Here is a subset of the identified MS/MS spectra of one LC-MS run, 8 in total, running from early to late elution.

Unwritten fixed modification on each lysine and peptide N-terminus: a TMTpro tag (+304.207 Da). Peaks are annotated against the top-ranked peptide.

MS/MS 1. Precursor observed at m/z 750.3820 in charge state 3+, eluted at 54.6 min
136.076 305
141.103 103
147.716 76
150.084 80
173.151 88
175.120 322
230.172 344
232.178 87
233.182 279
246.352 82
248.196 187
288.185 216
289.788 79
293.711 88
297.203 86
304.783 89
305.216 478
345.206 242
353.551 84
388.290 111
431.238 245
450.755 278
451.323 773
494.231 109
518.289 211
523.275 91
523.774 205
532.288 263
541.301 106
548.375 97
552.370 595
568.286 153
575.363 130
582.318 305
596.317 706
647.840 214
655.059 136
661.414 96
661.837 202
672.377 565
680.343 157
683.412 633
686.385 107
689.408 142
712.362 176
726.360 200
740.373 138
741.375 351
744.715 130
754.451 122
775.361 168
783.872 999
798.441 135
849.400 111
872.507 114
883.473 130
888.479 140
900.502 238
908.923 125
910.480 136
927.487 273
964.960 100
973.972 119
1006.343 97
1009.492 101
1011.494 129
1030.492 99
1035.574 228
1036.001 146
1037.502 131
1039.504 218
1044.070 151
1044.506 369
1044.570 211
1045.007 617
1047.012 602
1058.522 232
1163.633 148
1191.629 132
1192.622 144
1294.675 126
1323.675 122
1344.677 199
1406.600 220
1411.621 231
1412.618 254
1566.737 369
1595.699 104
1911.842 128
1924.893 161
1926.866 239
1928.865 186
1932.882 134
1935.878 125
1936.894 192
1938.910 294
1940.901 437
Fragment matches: immonium Y = 136.08, b2 2+ = 288.19, tag ion = 305.22, b3 2+ = 345.21, b5 2+ = 450.76, y1 = 451.32, b6-NH3 2+ = 523.77, b6 2+ = 532.29, y2 = 552.37, b2 = 575.36, b7 2+ = 596.32, a3 = 661.41, b8 2+ = 661.84, b3-NH3 = 672.38, y3 = 683.41, b3 = 689.41, b9 2+ = 726.36, parent-NH3 3+ = 744.72, b10-NH3 2+ = 775.36, b10 2+ = 783.87, y4 = 798.44, b11 2+ = 849.40, a5 = 872.51, b5-NH3 = 883.47, b5 = 900.50, y5 = 927.49, y6 = 1058.52, a7 = 1163.63, b7 = 1191.63, b10 = 1566.74
Peptide: NRNPNYQMEDMTK, 90%
Modified residues: only the fixed ones
Bonds covered: 10 of 12

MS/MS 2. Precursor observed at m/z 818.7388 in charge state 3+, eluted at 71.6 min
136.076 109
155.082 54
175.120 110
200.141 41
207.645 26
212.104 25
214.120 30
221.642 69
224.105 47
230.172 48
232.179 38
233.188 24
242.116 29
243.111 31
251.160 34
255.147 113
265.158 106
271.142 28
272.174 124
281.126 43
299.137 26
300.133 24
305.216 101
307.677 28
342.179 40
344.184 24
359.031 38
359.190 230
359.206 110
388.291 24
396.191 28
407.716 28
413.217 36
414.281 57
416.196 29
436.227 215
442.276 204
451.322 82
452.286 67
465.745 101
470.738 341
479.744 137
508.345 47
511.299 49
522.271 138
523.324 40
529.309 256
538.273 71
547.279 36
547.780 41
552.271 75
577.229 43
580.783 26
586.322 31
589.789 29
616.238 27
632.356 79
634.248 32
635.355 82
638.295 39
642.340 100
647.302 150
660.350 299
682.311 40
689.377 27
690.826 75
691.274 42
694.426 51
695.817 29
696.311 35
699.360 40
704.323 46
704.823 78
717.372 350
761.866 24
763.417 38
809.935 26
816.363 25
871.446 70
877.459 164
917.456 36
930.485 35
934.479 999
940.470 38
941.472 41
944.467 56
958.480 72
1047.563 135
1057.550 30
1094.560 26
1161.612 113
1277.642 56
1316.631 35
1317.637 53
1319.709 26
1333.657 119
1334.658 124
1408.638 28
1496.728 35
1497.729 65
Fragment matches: immonium Y = 136.08, int GP = 155.08, y1 = 175.12, int GPG = 212.10, b1 2+ = 221.64, int PGS-H2O = 224.11, int PGS = 242.12, int GGQ = 243.11, y2-NH3 = 255.15, b2 2+ = 265.16, y2 = 272.17, int GPGS = 299.14, int GGGQ = 300.13, tag ion = 305.22, y3-NH3 = 342.18, b4 2+ = 359.19, y3 = 359.21, b5 2+ = 407.72, a1 = 414.28, b6 2+ = 436.23, b1 = 442.28, b7-H2O 2+ = 470.74, b7 2+ = 479.74, b2-H2O = 511.30, y4 = 522.27, b2 = 529.31, b8-H2O 2+ = 552.27, int PGSYGD = 577.23, b9-H2O 2+ = 580.78, b9 2+ = 589.79, a3 = 632.36, y5 = 635.36, b10-H2O 2+ = 638.30, b3-H2O = 642.34, b10 2+ = 647.30, b3 = 660.35, a4 = 689.38, b4-H2O = 699.36, b11 2+ = 704.32, b4 = 717.37, y6 = 763.42, b6 = 871.45, y8 = 877.46, y9-NH3 = 917.46, a7 = 930.49, y9 = 934.48, b7-H2O = 940.47, b7-H2O isotope = 941.47, b7 = 958.48, y10 = 1047.56, y11 = 1161.61, y13-NH3 = 1316.63, y13-NH3 isotope = 1317.64, y13 = 1333.66, y13 isotope = 1334.66, y14 = 1496.73
Peptide: HSMGPGSYGDNIGGGQIYSPR, 99%
Modified residues: only the fixed ones
Bonds covered: 19 of 20
Taxon: Mus musculus

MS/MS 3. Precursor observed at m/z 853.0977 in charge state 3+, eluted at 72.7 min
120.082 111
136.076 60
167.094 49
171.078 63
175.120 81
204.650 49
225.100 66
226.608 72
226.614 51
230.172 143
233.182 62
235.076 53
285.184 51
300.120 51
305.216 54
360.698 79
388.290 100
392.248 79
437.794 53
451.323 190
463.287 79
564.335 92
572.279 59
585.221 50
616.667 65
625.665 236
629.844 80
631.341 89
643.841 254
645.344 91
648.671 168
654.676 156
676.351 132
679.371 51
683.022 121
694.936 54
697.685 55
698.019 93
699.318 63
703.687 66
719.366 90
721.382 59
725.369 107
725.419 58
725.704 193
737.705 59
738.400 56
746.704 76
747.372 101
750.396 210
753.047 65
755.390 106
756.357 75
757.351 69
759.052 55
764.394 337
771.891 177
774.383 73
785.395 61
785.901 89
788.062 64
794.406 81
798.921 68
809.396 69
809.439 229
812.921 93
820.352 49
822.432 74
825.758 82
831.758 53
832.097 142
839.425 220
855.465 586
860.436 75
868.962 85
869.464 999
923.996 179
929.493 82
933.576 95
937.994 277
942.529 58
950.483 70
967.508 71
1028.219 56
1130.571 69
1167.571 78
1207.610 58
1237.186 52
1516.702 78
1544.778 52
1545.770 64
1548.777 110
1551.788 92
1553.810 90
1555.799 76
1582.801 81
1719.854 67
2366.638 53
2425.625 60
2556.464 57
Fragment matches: immonium F = 120.08, tag ion = 305.22, b1 = 392.25, b2 = 463.29, b3 = 564.34, b10 2+ = 643.84, b5 = 738.40, b13-H2O 2+ = 755.39, y7-CH4SO = 756.36, b13 2+ = 764.39, b6 = 809.44, b14 2+ = 812.92, y7 = 820.35, parent-CH4SO 3+ = 831.76, parent-CH4SO 3+ isotope = 832.10, b15 2+ = 869.46, b16 2+ = 937.99, b9 = 1130.57, y12-CH4SO = 1207.61
Peptide: SATSSAFSSRPGSPLHSM[Oxidation]ETSL, 99%
Modified residues: oxidation on M18
Bonds covered: 11 of 21
Taxon: Mus musculus

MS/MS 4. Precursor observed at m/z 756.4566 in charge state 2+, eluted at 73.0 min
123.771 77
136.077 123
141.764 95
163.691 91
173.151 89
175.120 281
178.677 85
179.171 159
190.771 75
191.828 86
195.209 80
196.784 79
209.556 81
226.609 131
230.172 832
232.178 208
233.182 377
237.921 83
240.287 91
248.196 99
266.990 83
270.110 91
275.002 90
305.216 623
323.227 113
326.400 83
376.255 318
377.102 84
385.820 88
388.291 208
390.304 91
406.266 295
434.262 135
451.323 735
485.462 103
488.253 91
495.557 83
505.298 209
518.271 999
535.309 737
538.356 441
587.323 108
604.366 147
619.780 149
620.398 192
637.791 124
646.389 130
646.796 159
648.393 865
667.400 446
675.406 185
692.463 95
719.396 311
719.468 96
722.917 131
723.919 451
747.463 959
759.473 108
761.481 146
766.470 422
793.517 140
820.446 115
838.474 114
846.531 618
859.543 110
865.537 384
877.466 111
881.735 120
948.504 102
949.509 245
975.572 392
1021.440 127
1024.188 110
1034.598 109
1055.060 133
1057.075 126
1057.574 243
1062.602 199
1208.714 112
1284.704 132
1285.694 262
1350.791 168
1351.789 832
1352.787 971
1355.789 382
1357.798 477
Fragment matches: tag ion = 305.22, b1 = 376.26, y1 = 451.32, b3 = 604.37, y3 = 692.46, b4 = 719.40, y4 = 793.52, b5 = 820.45, b6 = 948.50
Peptide: ALDDTQIK, 90%
Modified residues: only the fixed ones
Bonds covered: 6 of 7
Taxon: Mus musculus
Probable co-eluting peptide: TEIVVESK, 2+, precursor 756.97. Ions: b2 = 535.31, y2 = 538.36, b3 = 648.39, y3 = 667.40, b4 = 747.46, y4 = 766.47, b5 = 846.53, y5 = 865.54, b6 = 975.57, b7 = 1062.60

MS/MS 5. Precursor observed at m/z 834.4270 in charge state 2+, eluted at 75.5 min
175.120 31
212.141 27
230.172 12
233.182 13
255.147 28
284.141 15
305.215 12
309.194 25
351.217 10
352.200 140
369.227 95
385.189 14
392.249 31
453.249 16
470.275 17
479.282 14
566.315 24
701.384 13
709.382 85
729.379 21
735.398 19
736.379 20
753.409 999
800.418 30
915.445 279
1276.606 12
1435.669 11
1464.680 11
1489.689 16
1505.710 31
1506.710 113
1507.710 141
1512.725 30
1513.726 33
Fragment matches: y1 = 175.12, y2-NH3 = 255.15, int PW = 284.14, tag ion = 305.22, y3-H2O = 351.22, y3-NH3 = 352.20, y3 = 369.23, int PWT = 385.19, b1 = 392.25, y4-NH3 = 453.25, y4 = 470.28, b2 = 479.28, b3 = 566.32, a4 = 701.38, b4 = 729.38, y6-H2O = 735.40, y6-NH3 = 736.38, y6 = 753.41, b5 = 800.42, b6 = 915.45, y11 = 1276.61
Peptide: SSSYADPWTPPR, 99%
Modified residues: only the fixed ones
Bonds covered: 9 of 11
Taxon: Mus musculus

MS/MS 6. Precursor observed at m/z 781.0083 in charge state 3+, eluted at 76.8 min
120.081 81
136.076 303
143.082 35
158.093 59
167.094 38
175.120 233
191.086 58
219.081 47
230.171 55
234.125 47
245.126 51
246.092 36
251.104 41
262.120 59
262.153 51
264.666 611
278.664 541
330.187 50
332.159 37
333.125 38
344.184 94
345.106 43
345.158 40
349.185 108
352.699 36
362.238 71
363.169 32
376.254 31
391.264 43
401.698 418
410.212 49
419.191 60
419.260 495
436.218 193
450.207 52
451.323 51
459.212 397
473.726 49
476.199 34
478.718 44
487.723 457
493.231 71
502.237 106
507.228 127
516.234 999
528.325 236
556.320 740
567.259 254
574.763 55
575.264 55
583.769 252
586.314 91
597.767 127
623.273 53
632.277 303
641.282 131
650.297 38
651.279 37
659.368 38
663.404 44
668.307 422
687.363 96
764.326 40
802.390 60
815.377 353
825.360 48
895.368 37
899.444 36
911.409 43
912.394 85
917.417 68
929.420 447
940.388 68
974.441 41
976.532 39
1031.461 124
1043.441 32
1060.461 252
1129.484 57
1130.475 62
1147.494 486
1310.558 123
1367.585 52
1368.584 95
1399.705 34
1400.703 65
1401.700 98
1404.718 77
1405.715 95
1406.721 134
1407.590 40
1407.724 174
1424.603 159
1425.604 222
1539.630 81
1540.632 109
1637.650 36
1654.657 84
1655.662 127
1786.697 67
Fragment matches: immonium F = 120.08, immonium Y = 136.08, y1-NH3 = 158.09, y1 = 175.12, int SM-CO = 191.09, int SM = 219.08, int NF-CO = 234.13, y2-NH3 = 245.13, int MN = 246.09, int YS = 251.10, int NF = 262.12, y2 = 262.15, b3 2+ = 278.66, y3-NH3 = 332.16, int SMN = 333.13, b4 2+ = 344.18, int DDGG = 345.11, int NFT-H2O = 345.16, y3 = 349.19, b1 = 362.24, int NFT = 363.17, a2 = 391.26, b5 2+ = 401.70, y4-NH3 = 419.19, b2 = 419.26, y4 = 436.22, b6-H2O 2+ = 450.21, b6 2+ = 459.21, b7-H2O 2+ = 478.72, b7 2+ = 487.72, b8-H2O 2+ = 507.23, b8 2+ = 516.23, a3 = 528.33, b3 = 556.32, y5 = 567.26, b9 2+ = 597.77, b10-H2O 2+ = 632.28, b10 2+ = 641.28, y6-H2O = 650.30, y6-NH3 = 651.28, a4 = 659.37, y6 = 668.31, b4 = 687.36, b5 = 802.39, y7 = 815.38, y8-H2O = 911.41, y8-NH3 = 912.39, b6 = 917.42, y8 = 929.42, b7 = 974.44, b8 = 1031.46, y9-NH3 = 1043.44, y9 = 1060.46, y10-H2O = 1129.48, y10-NH3 = 1130.48, y10 = 1147.49, y11 = 1310.56, y12 = 1367.59, y13 = 1424.60, y13 isotope = 1425.60, y14 = 1539.63, y14 isotope = 1540.63, y15 = 1654.66, y15 isotope = 1655.66
Peptide: GGHMDDGGYSMNFTMSSSR, 99%
Modified residues: only the fixed ones
Bonds covered: 18 of 18
Taxon: Mus musculus

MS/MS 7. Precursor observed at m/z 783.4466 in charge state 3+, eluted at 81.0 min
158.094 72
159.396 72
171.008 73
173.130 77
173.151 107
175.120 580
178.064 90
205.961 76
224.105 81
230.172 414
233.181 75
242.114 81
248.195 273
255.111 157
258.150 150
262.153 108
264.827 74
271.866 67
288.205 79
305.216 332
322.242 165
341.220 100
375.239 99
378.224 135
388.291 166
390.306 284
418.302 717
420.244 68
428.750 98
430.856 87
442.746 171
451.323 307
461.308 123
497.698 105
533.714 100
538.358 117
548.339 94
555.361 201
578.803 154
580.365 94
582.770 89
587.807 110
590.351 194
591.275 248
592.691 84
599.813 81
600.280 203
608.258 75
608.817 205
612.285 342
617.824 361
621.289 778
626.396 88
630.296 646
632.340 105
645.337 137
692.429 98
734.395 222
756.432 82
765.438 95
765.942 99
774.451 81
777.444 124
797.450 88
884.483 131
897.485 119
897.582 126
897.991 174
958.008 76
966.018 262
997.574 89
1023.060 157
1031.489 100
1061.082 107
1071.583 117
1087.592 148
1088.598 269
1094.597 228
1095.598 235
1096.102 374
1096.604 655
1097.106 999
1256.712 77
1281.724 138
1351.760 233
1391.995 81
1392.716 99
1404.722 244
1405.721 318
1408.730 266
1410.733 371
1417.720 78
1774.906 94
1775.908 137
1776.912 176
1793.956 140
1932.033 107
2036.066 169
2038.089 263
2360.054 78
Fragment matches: y1-NH3 = 158.09, y1 = 175.12, y2 = 262.15, tag ion = 305.22, y3 = 375.24, b4 2+ = 378.22, a1 = 390.31, b1 = 418.30, b5 2+ = 442.75, b2 = 555.36, b3 = 626.40, y5 = 632.34, parent-H2O 3+ = 777.44, y11 2+ = 797.45, b5 = 884.48, y13 2+ = 897.49, y13 2+ isotope = 897.99, y14 2+ = 966.02, b6 = 997.57, y9 = 1351.76, y13 = 1793.96
Peptide: LHAEELASKEQELSR, 99%
Modified residues: only the fixed ones
Bonds covered: 10 of 14
Taxon: Mus musculus

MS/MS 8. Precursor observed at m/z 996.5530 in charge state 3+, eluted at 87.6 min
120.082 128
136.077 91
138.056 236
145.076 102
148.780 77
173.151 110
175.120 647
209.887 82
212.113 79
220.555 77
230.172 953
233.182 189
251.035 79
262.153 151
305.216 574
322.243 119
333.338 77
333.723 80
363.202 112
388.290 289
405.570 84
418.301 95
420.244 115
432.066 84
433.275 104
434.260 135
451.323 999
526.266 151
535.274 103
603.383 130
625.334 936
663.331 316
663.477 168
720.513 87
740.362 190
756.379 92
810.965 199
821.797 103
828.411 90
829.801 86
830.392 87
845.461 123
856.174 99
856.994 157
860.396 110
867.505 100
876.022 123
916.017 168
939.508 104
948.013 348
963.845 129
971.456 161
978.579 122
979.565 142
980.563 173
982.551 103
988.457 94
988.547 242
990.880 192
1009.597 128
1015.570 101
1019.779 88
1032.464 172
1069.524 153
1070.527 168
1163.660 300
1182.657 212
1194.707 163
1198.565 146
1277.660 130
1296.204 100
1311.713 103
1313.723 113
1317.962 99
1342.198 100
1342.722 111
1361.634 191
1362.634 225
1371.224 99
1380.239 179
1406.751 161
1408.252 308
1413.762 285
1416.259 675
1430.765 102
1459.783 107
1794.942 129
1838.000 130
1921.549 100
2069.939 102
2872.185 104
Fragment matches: immonium Y = 136.08, y1 = 175.12, y2 = 262.15, tag ion = 305.22, y3 = 363.20, b1 = 434.26, y4 = 526.27, y5 = 625.33, b3 = 663.33, y6 = 740.36, parent-NH3 3+ = 990.88, b9 2+ = 1009.60, y9 = 1069.52, y9 isotope = 1070.53, b5 = 1194.71, y10 = 1198.57, y11 = 1361.63, y11 isotope = 1362.63
Peptide: ENDKVKYEVTEDVYTSR, 99%
Modified residues: only the fixed ones
Bonds covered: 13 of 16

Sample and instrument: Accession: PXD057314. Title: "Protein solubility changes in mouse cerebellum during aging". The biological material was derived from Mus musculus. Conditions of this sample: run type: fraction series; material: cerebellum; fraction: 64. Protease used: trypsin. Peptides were fragmented with HCD and the spectra were recorded on Orbitrap Exploris 480.